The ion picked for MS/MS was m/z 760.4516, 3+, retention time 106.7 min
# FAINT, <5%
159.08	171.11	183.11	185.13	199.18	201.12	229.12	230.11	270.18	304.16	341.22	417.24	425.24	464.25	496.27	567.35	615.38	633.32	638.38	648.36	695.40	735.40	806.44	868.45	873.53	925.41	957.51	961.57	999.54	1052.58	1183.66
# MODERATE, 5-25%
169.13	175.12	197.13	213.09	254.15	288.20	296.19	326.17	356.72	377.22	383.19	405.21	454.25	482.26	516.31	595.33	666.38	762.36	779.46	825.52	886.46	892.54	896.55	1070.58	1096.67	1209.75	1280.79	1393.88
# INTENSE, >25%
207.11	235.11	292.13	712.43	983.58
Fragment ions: nothing assigned
Best hit: unknown

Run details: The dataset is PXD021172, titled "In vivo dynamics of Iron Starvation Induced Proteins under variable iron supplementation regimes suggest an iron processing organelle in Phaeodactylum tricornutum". The specimen is from Phaeodactylum tricornutum. Recorded for this sample: material: cells. The digestion used trypsin. The data come from Q Exactive Plus.